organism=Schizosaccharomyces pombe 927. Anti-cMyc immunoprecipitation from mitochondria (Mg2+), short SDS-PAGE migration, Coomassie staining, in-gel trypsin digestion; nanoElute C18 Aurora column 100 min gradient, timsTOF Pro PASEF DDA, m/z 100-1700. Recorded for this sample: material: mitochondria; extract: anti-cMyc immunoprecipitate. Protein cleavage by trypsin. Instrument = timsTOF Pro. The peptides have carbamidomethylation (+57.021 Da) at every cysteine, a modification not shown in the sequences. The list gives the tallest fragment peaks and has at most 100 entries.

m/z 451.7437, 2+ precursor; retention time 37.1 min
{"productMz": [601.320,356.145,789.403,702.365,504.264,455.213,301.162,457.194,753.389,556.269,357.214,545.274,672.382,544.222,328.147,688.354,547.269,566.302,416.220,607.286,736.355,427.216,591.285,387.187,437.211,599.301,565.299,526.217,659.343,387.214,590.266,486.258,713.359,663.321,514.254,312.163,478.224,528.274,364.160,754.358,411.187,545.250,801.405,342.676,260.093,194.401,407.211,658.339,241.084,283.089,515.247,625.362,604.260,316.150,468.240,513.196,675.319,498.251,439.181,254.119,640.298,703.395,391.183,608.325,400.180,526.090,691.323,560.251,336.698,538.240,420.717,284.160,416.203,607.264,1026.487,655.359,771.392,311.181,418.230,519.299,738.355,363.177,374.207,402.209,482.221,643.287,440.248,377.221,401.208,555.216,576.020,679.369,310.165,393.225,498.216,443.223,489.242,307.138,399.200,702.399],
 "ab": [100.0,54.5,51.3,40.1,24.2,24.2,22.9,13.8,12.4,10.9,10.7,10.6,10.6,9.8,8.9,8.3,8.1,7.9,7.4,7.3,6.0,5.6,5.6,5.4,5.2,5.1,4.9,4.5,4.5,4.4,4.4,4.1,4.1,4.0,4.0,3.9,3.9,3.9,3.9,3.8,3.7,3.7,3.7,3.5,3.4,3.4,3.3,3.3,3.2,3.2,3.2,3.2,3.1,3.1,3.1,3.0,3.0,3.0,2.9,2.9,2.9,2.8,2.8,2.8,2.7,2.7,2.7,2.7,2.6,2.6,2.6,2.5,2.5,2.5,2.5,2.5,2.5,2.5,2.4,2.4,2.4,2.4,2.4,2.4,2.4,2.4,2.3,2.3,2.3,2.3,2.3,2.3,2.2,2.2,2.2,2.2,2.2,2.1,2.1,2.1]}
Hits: {"LSTPEEVK": "very high"}
Chemical formula: C39H67N9O15; Precursor mass error: -3.1 ppm; Bond coverage: 5 of 7; Source protein: Respiratory supercomplex factor 2 homolog C1565.01 (rcf2, Q9P3B2); Taxon: Schizosaccharomyces pombe; Neutral mass: 901.473 Da
Matched peaks:
y(5): 601.320
int PEE: 356.145
y(7): 789.403
y(6): 702.365
y(4): 504.264
int PEEV: 455.213
y(5)++: 301.162
int TPEE: 457.194
y(3)-H2O: 357.214
y(4)-H2O: 486.258
b(5): 528.274
y(6)-H2O++: 342.676
b(3)-H2O: 284.160
y(7)-H2O: 771.392
b(7)-H2O: 738.355